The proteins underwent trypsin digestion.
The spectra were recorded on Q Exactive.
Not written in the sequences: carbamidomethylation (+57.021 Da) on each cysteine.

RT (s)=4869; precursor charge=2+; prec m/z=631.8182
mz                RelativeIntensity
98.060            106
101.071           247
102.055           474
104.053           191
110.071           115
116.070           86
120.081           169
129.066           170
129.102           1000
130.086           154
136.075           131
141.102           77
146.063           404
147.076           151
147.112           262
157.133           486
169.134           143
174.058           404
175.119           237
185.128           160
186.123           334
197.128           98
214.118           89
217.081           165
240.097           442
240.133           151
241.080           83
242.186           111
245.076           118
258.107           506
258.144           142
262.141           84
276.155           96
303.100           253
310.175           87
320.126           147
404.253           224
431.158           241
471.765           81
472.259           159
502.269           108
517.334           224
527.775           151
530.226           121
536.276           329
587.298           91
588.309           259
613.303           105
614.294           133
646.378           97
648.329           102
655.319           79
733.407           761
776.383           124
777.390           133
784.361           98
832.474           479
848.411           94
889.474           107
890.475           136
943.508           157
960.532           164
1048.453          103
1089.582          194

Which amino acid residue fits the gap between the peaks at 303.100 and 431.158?
The peaks are 128.058 apart, matching glutamine (Q) with residue mass 128.059.

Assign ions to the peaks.
147.112 = y1, 276.155 = y2, 404.253 = y3, 517.334 = y4, 646.378 = y5, 733.407 = y6, 832.474 = y7, 960.532 = y8, 1089.582 = y9, 174.058 = b1, 303.100 = b2, 431.158 = b3, 530.226 = b4, 129.102 = y1-H2O, 130.086 = y1-NH3, 258.144 = y2-H2O, 943.508 = y8-NH3, 471.765 = y8-H2O^2, 472.259 = y8-NH3^2, 146.063 = a1, 101.071 = imm(Q), 102.055 = imm(E), 104.053 = imm(M)

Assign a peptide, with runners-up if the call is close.
[+42.0106]-MEQVSELKEK, 99%

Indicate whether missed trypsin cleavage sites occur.
The peptide has 1, after K8.

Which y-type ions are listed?
y1, y2, y3, y4, y5, y6, y7, y8 and y9.